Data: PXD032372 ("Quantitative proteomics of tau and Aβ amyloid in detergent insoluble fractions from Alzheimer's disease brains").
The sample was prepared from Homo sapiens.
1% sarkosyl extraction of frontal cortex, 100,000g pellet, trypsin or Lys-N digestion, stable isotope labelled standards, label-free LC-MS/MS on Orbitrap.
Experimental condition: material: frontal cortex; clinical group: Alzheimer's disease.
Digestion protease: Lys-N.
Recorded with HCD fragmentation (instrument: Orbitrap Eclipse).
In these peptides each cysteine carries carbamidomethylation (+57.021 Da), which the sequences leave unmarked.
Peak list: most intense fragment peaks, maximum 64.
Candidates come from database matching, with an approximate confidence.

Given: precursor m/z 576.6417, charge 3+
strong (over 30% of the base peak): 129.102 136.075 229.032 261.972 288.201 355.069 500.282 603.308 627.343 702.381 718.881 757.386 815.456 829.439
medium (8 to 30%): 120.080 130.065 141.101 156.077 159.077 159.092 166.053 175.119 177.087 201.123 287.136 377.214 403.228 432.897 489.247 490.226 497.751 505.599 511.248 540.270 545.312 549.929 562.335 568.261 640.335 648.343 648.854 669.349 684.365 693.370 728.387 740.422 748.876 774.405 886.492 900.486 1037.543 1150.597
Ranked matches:
1. KNM(+15.99)VPQQALVIREGE (confidence 0.90)
Modifications: oxidation on M3
Precursor error: -0.2 ppm
Matched intensity: 14%
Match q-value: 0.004
Precursor neutral mass: 1726.903 Da
Matched peaks: 490.226: y4 | 603.308: y5 | 702.381: y6 | 815.456: y7 | 886.492: y8 | 489.247: b4 | 684.365: y6-H2O